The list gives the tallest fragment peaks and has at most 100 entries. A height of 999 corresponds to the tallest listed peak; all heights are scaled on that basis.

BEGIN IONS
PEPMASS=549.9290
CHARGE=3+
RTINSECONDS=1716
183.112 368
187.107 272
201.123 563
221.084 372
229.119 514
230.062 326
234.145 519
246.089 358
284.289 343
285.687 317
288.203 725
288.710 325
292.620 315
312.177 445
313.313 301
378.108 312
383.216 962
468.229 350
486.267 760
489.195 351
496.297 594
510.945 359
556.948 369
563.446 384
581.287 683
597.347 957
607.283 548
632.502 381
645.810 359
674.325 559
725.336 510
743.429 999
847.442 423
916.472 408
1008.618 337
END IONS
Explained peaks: y3 = 383.22; y5 = 597.35; y4 = 496.30; a2 = 201.12; b2 = 229.12; y2 = 312.18; y7 = 847.44
Sequences that fit:
1. LDTANGDNSYTLAHR, fairly confident, 90%
Matched intensity: 27%
Bonds covered: 6 of 14
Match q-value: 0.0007
Protein: Schlafen AlbA-2 domain-containing protein (CT1393, Q4W543)
Residues: 212-226
Taxon: Chlorobaculum tepidum
Order not shown by the fragments: L1-D2, T3-N8, S9-Y10, H14-R15

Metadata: Organism of origin: Chlorobaculum tepidum TLS. Sample details: material: extracellular sulfur globules; time: 40 hours post incubation. Digest: trypsin. Method used for fragmentation: HCD.